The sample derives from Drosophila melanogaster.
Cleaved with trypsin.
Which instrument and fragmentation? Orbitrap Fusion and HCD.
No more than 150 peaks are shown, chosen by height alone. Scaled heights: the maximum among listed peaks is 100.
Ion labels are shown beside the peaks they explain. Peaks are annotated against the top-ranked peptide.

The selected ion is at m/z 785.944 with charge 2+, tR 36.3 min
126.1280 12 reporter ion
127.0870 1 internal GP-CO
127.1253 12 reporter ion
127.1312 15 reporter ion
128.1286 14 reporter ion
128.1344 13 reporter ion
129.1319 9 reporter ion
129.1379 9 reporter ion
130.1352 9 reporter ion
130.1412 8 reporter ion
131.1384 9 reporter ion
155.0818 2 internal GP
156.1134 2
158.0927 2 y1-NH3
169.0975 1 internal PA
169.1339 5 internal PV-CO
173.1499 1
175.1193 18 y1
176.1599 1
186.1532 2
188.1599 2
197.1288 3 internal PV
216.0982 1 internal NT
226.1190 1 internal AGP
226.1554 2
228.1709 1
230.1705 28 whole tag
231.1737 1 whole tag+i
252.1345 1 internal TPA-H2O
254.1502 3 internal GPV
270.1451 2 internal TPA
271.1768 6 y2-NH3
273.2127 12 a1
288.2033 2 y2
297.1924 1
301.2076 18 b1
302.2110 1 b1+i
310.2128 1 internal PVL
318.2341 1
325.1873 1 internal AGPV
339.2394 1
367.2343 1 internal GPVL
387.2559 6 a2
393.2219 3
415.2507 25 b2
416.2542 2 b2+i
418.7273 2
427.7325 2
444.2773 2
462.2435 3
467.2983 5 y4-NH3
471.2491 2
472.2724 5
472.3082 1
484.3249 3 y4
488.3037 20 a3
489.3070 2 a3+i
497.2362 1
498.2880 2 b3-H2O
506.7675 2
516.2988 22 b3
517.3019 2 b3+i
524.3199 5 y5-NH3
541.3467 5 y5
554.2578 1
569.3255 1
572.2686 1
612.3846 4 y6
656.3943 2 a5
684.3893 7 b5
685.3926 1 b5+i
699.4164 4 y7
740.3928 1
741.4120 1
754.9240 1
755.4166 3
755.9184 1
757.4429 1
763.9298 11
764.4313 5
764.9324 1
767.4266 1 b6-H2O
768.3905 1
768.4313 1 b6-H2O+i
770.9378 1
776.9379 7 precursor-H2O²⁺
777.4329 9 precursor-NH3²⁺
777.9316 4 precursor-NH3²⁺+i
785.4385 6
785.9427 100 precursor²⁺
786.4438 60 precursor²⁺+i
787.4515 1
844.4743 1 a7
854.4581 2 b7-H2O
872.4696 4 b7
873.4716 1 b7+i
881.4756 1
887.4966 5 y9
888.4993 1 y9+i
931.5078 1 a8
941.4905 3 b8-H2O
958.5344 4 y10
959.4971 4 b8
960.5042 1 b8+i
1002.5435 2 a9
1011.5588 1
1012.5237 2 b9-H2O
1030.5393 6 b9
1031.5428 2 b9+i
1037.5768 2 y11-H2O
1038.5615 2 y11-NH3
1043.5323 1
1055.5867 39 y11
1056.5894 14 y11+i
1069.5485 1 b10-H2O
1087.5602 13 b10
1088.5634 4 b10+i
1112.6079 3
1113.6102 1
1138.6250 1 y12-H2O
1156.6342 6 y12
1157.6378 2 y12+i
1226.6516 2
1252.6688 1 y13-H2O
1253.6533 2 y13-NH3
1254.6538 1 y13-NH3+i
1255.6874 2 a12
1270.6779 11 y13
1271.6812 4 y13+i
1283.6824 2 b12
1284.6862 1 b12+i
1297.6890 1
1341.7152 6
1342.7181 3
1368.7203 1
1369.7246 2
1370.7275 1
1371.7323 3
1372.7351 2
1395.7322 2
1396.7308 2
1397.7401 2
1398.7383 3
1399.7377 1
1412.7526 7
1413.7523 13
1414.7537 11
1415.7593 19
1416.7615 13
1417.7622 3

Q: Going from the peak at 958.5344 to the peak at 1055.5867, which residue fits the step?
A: The two peaks differ by 97.0523; this matches proline (P), residue mass 97.0528.

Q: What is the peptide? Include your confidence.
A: (+229.16)-ANTPATSSAGPVLR
Confidence: high, 99%
Other candidates: n/a

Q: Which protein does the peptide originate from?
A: Cyclope, isoform A (cype, Q9VMS1), residues 2 to 15.